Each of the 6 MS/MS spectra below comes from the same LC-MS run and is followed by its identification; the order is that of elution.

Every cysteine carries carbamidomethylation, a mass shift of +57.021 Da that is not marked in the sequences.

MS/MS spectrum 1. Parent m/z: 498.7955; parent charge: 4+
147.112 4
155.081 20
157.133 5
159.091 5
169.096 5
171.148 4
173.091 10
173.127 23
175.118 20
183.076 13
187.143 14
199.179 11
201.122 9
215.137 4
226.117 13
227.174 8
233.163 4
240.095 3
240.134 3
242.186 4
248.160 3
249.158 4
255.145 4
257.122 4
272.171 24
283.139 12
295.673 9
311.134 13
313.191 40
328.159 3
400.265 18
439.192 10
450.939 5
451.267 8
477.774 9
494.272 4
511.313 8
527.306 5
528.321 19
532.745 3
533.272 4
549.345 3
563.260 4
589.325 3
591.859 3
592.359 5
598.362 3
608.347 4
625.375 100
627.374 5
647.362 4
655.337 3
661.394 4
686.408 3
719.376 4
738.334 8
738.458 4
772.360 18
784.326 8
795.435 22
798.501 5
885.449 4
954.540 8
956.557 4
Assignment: EAGAQLKKLVDTLPQKPR
Reliability: highly likely
Competing matches: none found
Modifications: none | Measured neutral mass: 1991.153 Da
Peak identities:
147.112 4 n/a
155.081 20 n/a
157.133 5 n/a
159.091 5 n/a
169.096 5 n/a
171.148 4 n/a
173.091 10 a2
173.127 23 n/a
175.118 20 y1
183.076 13 b2-H2O
187.143 14 internal TL-CO
199.179 11 n/a
201.122 9 n/a
215.137 4 internal TL
226.117 13 internal PQ
227.174 8 n/a
233.163 4 n/a
240.095 3 b3-H2O
240.134 3 n/a
242.186 4 internal LK
248.160 3 n/a
249.158 4 n/a
255.145 4 y2-NH3
257.122 4 internal GAQ
272.171 24 y2
283.139 12 n/a
295.673 9 n/a
311.134 13 b4-H2O
313.191 40 y5 2+
328.159 3 internal AGAQ
400.265 18 y3
439.192 10 b5-H2O
450.939 5 n/a
451.267 8 internal PQKP
477.774 9 y8 2+
494.272 4 n/a
511.313 8 n/a
527.306 5 y9 2+
528.321 19 y4
532.745 3 n/a
533.272 4 n/a
549.345 3 n/a
563.260 4 n/a
589.325 3 n/a
591.859 3 n/a
592.359 5 n/a
598.362 3 n/a
608.347 4 y5-NH3
625.375 100 y5
627.374 5 n/a
647.362 4 n/a
655.337 3 n/a
661.394 4 n/a
686.408 3 n/a
719.376 4 n/a
738.334 8 n/a
738.458 4 y6
772.360 18 n/a
784.326 8 n/a
795.435 22 n/a
798.501 5 n/a
885.449 4 n/a
954.540 8 y8
956.557 4 n/a

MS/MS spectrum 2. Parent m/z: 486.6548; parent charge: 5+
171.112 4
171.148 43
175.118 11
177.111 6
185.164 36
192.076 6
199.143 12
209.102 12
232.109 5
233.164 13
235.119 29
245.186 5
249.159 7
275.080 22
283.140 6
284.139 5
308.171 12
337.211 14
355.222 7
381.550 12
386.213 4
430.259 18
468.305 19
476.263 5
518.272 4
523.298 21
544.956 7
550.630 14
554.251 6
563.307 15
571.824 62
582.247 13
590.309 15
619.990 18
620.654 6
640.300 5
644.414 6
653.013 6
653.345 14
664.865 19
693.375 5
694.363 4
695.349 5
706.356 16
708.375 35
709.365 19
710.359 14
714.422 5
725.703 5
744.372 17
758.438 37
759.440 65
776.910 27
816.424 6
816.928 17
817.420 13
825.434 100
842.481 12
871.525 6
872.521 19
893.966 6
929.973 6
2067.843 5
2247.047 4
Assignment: VVGGCVAHPHSWPWQVSLRTR
Reliability: almost certain
Competing matches: none found
Modifications: only the fixed ones | Measured neutral mass: 2428.238 Da
Peak identities:
171.112 4 internal VA
171.148 43 a2
175.118 11 y1
177.111 6 n/a
185.164 36 n/a
192.076 6 n/a
199.143 12 b2
209.102 12 internal AH
232.109 5 n/a
233.164 13 n/a
235.119 29 internal HP
245.186 5 n/a
249.159 7 n/a
275.080 22 internal GGC
283.140 6 n/a
284.139 5 internal WP
308.171 12 internal VAH
337.211 14 n/a
355.222 7 n/a
381.550 12 y9 3+
386.213 4 n/a
430.259 18 y7 2+
468.305 19 n/a
476.263 5 n/a
518.272 4 y12 3+
523.298 21 y8 2+
544.956 7 n/a
550.630 14 y13 3+
554.251 6 n/a
563.307 15 y9-NH3 2+
571.824 62 y9 2+
582.247 13 n/a
590.309 15 n/a
619.990 18 y15 3+
620.654 6 n/a
640.300 5 n/a
644.414 6 n/a
653.013 6 y16 3+
653.345 14 y16 3+ iso1
664.865 19 y10 2+
693.375 5 n/a
694.363 4 n/a
695.349 5 n/a
706.356 16 y17 3+
708.375 35 y11 2+
709.365 19 n/a
710.359 14 n/a
714.422 5 y6-NH3
725.703 5 n/a
744.372 17 y19 3+
758.438 37 n/a
759.440 65 n/a
776.910 27 y12 2+
816.424 6 y13-H2O 2+
816.928 17 y13-NH3 2+
817.420 13 n/a
825.434 100 y13 2+
842.481 12 y7-NH3
871.525 6 n/a
872.521 19 n/a
893.966 6 y14 2+
929.973 6 n/a
2067.843 5 n/a
2247.047 4 n/a

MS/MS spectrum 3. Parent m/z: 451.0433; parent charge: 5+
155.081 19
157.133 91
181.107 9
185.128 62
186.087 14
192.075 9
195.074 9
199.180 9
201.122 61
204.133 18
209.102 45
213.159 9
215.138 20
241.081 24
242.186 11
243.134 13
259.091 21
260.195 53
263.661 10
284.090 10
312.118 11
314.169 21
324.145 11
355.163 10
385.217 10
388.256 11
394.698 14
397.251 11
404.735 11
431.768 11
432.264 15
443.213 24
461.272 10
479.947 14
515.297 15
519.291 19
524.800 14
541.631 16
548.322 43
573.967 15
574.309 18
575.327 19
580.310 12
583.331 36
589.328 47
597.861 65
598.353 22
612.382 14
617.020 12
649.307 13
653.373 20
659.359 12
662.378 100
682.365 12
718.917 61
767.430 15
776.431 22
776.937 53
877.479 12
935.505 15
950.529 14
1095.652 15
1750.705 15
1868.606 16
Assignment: ALEEANADLEVKIRDWHLK via the M+1 peak
Reliability: highly likely
Competing matches: none found
Modifications: none | Measured neutral mass: 2250.180 Da (M+1 peak)
Peak identities:
155.081 19 n/a
157.133 91 a2
181.107 9 n/a
185.128 62 b2
186.087 14 internal AN
192.075 9 n/a
195.074 9 n/a
199.180 9 n/a
201.122 61 n/a
204.133 18 n/a
209.102 45 n/a
213.159 9 n/a
215.138 20 internal LE-CO
241.081 24 internal EE-H2O
242.186 11 y2-H2O
243.134 13 internal LE
259.091 21 internal EE
260.195 53 y2
263.661 10 n/a
284.090 10 n/a
312.118 11 n/a
314.169 21 b3
324.145 11 internal WH
355.163 10 n/a
385.217 10 internal IRD
388.256 11 n/a
394.698 14 n/a
397.251 11 y3
404.735 11 n/a
431.768 11 n/a
432.264 15 n/a
443.213 24 b4
461.272 10 n/a
479.947 14 n/a
515.297 15 n/a
519.291 19 n/a
524.800 14 n/a
541.631 16 y13 3+
548.322 43 y8 2+
573.967 15 n/a
574.309 18 n/a
575.327 19 n/a
580.310 12 n/a
583.331 36 y4
589.328 47 n/a
597.861 65 y9 2+
598.353 22 n/a
612.382 14 n/a
617.020 12 n/a
649.307 13 n/a
653.373 20 y10-H2O 2+
659.359 12 n/a
662.378 100 y10 2+
682.365 12 n/a
718.917 61 y11 2+
767.430 15 y12-H2O 2+
776.431 22 y12 2+
776.937 53 y12 2+ iso1
877.479 12 n/a
935.505 15 n/a
950.529 14 n/a
1095.652 15 n/a
1750.705 15 n/a
1868.606 16 n/a

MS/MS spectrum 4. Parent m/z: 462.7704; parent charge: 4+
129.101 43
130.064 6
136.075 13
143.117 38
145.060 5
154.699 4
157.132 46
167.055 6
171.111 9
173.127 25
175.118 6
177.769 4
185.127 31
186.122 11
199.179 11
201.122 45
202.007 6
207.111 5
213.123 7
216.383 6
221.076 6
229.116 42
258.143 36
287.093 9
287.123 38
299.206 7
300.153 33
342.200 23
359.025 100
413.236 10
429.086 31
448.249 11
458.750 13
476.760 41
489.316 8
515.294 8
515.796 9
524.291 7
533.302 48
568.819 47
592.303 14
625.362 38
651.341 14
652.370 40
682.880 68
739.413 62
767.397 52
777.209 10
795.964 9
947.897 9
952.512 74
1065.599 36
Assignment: LSGLLDLALGKDYVRSK
Reliability: almost certain
Competing matches: none found
Modifications: none | Measured neutral mass: 1847.052 Da
Peak identities:
129.101 43 y1-H2O
130.064 6 n/a
136.075 13 immonium Y
143.117 38 internal GL-CO
145.060 5 internal SG
154.699 4 n/a
157.132 46 internal LA-CO
167.055 6 n/a
171.111 9 internal GL
173.127 25 a2
175.118 6 n/a
177.769 4 n/a
185.127 31 internal LA
186.122 11 internal GK
199.179 11 n/a
201.122 45 b2
202.007 6 n/a
207.111 5 n/a
213.123 7 n/a
216.383 6 n/a
221.076 6 n/a
229.116 42 internal LD
258.143 36 b3
287.093 9 n/a
287.123 38 n/a
299.206 7 internal LGK
300.153 33 internal DLA
342.200 23 internal LLD
359.025 100 n/a
413.236 10 internal LDLA
429.086 31 n/a
448.249 11 y7 2+
458.750 13 n/a
476.760 41 y8 2+
489.316 8 y4
515.294 8 n/a
515.796 9 n/a
524.291 7 y9-H2O 2+
533.302 48 y9 2+
568.819 47 y10 2+
592.303 14 n/a
625.362 38 y11 2+
651.341 14 n/a
652.370 40 y5
682.880 68 y12 2+
739.413 62 y13 2+
767.397 52 y6
777.209 10 n/a
795.964 9 y14 2+
947.897 9 n/a
952.512 74 y8
1065.599 36 y9

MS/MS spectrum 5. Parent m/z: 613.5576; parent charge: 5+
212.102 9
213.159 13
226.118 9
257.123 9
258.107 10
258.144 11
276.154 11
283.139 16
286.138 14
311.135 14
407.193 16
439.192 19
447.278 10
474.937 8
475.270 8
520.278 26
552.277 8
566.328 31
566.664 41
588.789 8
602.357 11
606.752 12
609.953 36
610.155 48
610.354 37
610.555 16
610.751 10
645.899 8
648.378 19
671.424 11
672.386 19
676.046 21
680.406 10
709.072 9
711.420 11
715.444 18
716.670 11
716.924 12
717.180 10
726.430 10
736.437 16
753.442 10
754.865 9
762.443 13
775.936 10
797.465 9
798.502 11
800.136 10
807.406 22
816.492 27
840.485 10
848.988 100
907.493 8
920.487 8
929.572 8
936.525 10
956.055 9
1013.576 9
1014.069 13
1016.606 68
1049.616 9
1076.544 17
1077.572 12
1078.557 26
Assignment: EAGAQLKKLVDTLPQKPRESIIKLMEK
Reliability: highly likely
Competing matches: none found
Modifications: none | Measured neutral mass: 3062.752 Da
Peak identities:
212.102 9 n/a
213.159 13 internal LV
226.118 9 internal PQ
257.123 9 internal GAQ
258.107 10 b3
258.144 11 y2-H2O
276.154 11 y2
283.139 16 n/a
286.138 14 n/a
311.135 14 b4-H2O
407.193 16 y3
439.192 19 b5-H2O
447.278 10 n/a
474.937 8 n/a
475.270 8 n/a
520.278 26 y4
552.277 8 b6-H2O
566.328 31 y14 3+
566.664 41 y14 3+ iso1
588.789 8 n/a
602.357 11 n/a
606.752 12 n/a
609.953 36 parent-H2O 5+
610.155 48 parent-NH3 5+
610.354 37 parent-NH3 5+ iso1
610.555 16 parent-NH3 5+ iso2
610.751 10 parent-NH3 5+ iso3
645.899 8 n/a
648.378 19 y5
671.424 11 n/a
672.386 19 y11 2+
676.046 21 y17 3+
680.406 10 n/a
709.072 9 y18 3+
711.420 11 n/a
715.444 18 n/a
716.670 11 n/a
716.924 12 n/a
717.180 10 n/a
726.430 10 n/a
736.437 16 y12 2+
753.442 10 n/a
754.865 9 n/a
762.443 13 n/a
775.936 10 n/a
797.465 9 n/a
798.502 11 n/a
800.136 10 n/a
807.406 22 n/a
816.492 27 n/a
840.485 10 n/a
848.988 100 y14 2+
907.493 8 n/a
920.487 8 n/a
929.572 8 n/a
936.525 10 n/a
956.055 9 y16 2+
1013.576 9 y17 2+
1014.069 13 n/a
1016.606 68 n/a
1049.616 9 n/a
1076.544 17 n/a
1077.572 12 n/a
1078.557 26 n/a

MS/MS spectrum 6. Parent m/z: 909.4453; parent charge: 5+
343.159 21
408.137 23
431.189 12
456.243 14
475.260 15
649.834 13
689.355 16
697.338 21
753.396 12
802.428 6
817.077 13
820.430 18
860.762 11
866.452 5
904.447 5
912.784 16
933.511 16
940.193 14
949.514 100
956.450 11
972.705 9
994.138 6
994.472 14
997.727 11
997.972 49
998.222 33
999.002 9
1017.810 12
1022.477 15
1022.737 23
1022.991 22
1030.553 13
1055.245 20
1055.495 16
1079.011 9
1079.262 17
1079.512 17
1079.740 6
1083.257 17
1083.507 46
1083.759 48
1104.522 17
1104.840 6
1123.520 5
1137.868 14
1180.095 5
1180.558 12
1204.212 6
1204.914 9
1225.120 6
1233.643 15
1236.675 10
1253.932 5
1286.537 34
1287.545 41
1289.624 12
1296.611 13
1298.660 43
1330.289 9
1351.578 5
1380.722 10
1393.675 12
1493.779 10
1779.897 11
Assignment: LVNEVTEFAKTCVADESAENCDKSLHTLFGDKLCTVATLR via the M+1 peak
Reliability: highly likely
Competing matches: none found
Modifications: only the fixed ones | Measured neutral mass: 4542.190 Da (M+1 peak)
Peak identities:
343.159 21 n/a
408.137 23 n/a
431.189 12 n/a
456.243 14 b4
475.260 15 n/a
649.834 13 n/a
689.355 16 n/a
697.338 21 n/a
753.396 12 n/a
802.428 6 y7-H2O
817.077 13 y21 3+
820.430 18 y7
860.762 11 n/a
866.452 5 y15 2+
904.447 5 n/a
912.784 16 y24 3+
933.511 16 y8
940.193 14 n/a
949.514 100 n/a
956.450 11 n/a
972.705 9 n/a
994.138 6 y26 3+
994.472 14 y26 3+ iso1
997.727 11 n/a
997.972 49 n/a
998.222 33 n/a
999.002 9 n/a
1017.810 12 y27 3+
1022.477 15 n/a
1022.737 23 n/a
1022.991 22 n/a
1030.553 13 y18 2+
1055.245 20 n/a
1055.495 16 n/a
1079.011 9 n/a
1079.262 17 n/a
1079.512 17 n/a
1079.740 6 n/a
1083.257 17 n/a
1083.507 46 n/a
1083.759 48 n/a
1104.522 17 b20 2+
1104.840 6 n/a
1123.520 5 n/a
1137.868 14 y30 3+
1180.095 5 n/a
1180.558 12 y31 3+
1204.212 6 n/a
1204.914 9 n/a
1225.120 6 y21 2+
1233.643 15 y11
1236.675 10 n/a
1253.932 5 n/a
1286.537 34 n/a
1287.545 41 n/a
1289.624 12 y22 2+
1296.611 13 n/a
1298.660 43 n/a
1330.289 9 n/a
1351.578 5 n/a
1380.722 10 y12
1393.675 12 n/a
1493.779 10 y13
1779.897 11 n/a

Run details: The sample material stems from Homo sapiens. Sample conditions: material: urine; method: MStern blot, Q Exactive, 75 min gradient, DDA. Cleavage enzyme: trypsin. Fragmentation = HCD.